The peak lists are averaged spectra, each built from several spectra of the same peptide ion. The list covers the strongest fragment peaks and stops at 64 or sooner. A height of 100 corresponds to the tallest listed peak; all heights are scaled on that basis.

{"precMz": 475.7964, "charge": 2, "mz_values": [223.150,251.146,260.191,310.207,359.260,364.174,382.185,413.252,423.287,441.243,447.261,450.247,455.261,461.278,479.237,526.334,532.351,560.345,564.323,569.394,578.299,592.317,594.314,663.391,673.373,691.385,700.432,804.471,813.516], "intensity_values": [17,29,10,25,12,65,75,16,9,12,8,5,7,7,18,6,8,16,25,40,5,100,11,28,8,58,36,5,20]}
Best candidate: HLMPLVLK
Est. probability: 0.99
Matched peaks: 260.191 [y2], 359.260 [y3], 569.394 [y5], 700.432 [y6], 813.516 [y7], 251.146 [b2], 382.185 [b3], 479.237 [b4], 592.317 [b5], 691.385 [b6], 804.471 [b7], 364.174 [b3-H2O], 673.373 [b6-H2O], 223.150 [a2], 564.323 [a5], 663.391 [a6], 310.207 [PLV internal], 423.287 [PLVL internal], 441.243 [MPLV internal], 455.261 [LMPL internal]

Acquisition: Material from Zea mays was analysed. The spectra were recorded with CID fragmentation.